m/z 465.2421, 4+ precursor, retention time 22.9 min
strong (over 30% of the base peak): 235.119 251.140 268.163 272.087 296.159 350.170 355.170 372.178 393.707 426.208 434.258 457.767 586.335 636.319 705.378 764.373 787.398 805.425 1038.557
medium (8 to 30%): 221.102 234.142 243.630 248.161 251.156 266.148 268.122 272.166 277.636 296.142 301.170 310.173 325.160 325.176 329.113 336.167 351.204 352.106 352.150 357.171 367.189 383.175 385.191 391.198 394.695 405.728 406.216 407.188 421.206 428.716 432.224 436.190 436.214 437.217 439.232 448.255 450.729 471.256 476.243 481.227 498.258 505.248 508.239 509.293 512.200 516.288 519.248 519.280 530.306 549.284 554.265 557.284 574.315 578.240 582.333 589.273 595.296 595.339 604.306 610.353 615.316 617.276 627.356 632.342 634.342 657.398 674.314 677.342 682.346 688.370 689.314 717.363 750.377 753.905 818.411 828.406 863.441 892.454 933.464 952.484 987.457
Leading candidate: AQ[-17.0265]IAASASHPHVAAESLSK 40%; else other 60%
Identified fragments:
ion	m/z
y(2)	234.142
a(3)	268.163
b(3)	296.159
b(4)-NH3	350.170
internal HPH	372.178
b(12)³⁺	385.191
b(5)-NH3	421.206
y(4)	434.258
y(9)²⁺	471.256
b(6)-NH3	508.239
b(11)-NH3²⁺	519.248
b(13)-NH3²⁺	604.306
y(6)	634.342
y(7)	705.378
y(10)	1038.557

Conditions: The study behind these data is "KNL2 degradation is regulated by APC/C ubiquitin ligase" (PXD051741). Organism(s): Arabidopsis thaliana. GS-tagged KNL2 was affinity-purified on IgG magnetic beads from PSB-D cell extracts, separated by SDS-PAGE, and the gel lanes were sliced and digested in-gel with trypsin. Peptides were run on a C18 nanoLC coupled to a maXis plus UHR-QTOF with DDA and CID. Experimental condition: extract: IgG bead affinity purification, in-gel tryptic digest. Cleaved with trypsin. Recorded on maXis.